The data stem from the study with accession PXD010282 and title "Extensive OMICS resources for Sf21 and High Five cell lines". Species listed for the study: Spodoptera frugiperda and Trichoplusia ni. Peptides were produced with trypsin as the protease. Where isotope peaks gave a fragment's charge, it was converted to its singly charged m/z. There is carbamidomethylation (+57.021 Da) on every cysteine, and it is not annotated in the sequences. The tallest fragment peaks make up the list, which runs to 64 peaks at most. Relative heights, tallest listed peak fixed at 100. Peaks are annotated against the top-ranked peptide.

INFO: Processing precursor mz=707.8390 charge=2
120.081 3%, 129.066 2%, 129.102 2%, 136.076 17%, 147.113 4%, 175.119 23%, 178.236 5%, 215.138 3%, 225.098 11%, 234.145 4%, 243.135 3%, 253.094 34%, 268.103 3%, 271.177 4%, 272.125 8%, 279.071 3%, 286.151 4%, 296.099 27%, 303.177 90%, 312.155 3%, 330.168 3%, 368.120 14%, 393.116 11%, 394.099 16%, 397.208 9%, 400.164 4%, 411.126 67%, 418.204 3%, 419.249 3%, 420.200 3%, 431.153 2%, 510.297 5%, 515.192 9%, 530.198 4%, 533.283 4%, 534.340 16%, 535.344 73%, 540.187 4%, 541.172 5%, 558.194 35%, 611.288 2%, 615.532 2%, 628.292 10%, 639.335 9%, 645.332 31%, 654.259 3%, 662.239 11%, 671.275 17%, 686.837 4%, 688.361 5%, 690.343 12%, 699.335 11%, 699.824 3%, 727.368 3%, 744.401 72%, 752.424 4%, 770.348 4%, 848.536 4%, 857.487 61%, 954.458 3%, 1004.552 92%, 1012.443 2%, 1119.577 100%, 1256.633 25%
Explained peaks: y1 175.119, y2 303.177, y3 418.204, y5 645.332, y6 744.401, y7 857.487, y8 1004.552, y9 1119.577, y10 1256.633, b2 296.099, b3 411.126, b4 558.194, b5 671.275, b6 770.348, y2-NH3 286.151, y6-NH3 727.368, b3-H2O 393.116, b4-H2O 540.187, a2 268.103, a4 530.198, HD-CO internal 225.098, HD internal 253.094, HDF internal 400.164, imm F 120.081
Top candidate: [Carbamyl]-DHDFIVNLDQR, high
Molecular formula: C60H91N19O21
Calculated monoisotopic mass: 1413.6637 Da
Error: -0.2 ppm
Matched intensity: 70%
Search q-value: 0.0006
Order not fixed by the main ion series: N7-L8